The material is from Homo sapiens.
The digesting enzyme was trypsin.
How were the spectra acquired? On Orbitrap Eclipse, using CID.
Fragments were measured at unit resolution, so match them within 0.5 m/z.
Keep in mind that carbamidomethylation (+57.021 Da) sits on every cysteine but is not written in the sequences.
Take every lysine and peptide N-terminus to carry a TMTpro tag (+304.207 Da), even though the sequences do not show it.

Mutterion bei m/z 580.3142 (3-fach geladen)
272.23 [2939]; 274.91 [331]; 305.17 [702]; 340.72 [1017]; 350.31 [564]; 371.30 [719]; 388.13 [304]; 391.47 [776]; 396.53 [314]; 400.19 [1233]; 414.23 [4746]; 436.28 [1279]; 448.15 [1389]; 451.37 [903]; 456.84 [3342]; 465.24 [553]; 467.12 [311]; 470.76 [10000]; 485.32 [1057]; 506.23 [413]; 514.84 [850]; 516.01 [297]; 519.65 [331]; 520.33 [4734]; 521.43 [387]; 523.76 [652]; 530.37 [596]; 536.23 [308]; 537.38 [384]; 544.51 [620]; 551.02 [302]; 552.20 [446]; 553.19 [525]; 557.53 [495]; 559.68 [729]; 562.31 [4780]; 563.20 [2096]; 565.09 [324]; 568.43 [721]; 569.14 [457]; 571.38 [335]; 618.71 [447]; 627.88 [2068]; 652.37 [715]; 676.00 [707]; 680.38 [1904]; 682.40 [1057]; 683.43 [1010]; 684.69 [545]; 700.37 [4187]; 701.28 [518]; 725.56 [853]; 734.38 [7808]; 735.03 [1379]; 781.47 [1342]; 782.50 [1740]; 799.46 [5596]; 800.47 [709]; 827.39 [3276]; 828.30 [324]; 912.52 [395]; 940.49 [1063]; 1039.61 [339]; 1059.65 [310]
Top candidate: MPM[Oxidation]FIVNTNVPR (90%) or M[Oxidation]PMFIVNTNVPR (5%)
Chemical formula: C71[13C]7H128N18[15N]2O20S2 | Calculated monoisotopic mass: 1737.9231 Da | Mass error: -1.3 ppm | Cleavages seen: 8 of 11 | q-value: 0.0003 | Protein: Macrophage migration inhibitory factor (MIF, P14174) | Location: 1-12 | Taxon: Homo sapiens | Observed mass: 1737.921 Da | Stretches of unproven order: P2-M3, N7-T8, P11-R12
Marked peaks (top candidate): 272.23 y2; 371.30 y3; 485.32 y4; 700.37 y6; 799.46 y7; 400.19 y7²⁺; 912.52 y8; 456.84 y8²⁺; 1059.65 y9; 530.37 y9²⁺; 436.28 b1; 680.38 b3; 340.72 b3²⁺; 827.39 b4; 414.23 b4²⁺; 940.49 b5; 470.76 b5²⁺; 1039.61 b6; 520.33 b6²⁺; 627.88 b8²⁺; 734.38 b10²⁺; 682.40 y6-H2O; 781.47 y7-H2O; 725.56 b10-H2O²⁺; 701.28 y6+i; 800.47 y7+i; 828.30 b4+i